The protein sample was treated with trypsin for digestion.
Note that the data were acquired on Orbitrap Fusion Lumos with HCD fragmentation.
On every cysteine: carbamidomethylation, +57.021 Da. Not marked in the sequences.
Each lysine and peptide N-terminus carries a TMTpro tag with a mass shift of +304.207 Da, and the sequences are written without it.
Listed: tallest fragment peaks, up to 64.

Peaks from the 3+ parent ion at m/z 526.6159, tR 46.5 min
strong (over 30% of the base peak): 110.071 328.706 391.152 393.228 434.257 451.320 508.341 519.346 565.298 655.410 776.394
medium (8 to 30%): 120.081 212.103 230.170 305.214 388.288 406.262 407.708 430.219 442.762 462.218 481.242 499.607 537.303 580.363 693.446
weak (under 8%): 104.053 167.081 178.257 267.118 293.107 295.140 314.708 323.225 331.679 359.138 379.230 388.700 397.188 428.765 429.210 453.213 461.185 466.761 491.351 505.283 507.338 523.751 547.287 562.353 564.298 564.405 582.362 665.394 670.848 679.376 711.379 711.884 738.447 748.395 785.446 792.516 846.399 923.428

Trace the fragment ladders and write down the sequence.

With m/z 526.6159 and charge 3+, the precursor has a neutral mass of 1576.826 Da.

Series: y; read from: C-terminus; start: water plus a proton (19.018):
y1 451.320: +432.302 = K(+304.21)
y2 508.341: +57.021 = G
y3 655.410: +147.069 = F
From the final y ion to the whole peptide (MH+): 922.42 = an unresolved gap

b ladder, starting at 1.007 for a proton, read from the N-terminus:
b1 434.257: +433.250 = E with the terminal +304.21
b2 565.298: +131.041 = M
b4 776.394: +211.096 = possibly N + P
b5 923.428: +147.034 = M(+15.99)
Delta (MH+ - H2O - last b): 636.39 = an unresolved gap

Putting the steps together: EM[211.096 Da]M[Oxidation]FGK. This is not a full sequence.

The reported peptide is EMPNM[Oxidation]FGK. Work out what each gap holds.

211.096: PN, 211.096 by calculation
Calculated mass 1576.824 Da; observed 1576.826 Da.

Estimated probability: 0.99
Fragment ions: 565.298 b2; 508.341 y2; 434.257 b1; 776.394 b4; 451.320 y1; 655.410 y3; 212.103 internal PN; 120.081 imm(F); 406.262 a1; 305.214 tag ion; 537.303 a2; 359.138 internal PNM[Oxidation]; 748.395 a4; 547.287 b2-H2O; 104.053 imm(M); 923.428 b5; 505.283 precursor-CH4SO+++; 738.447 y4-CH4SO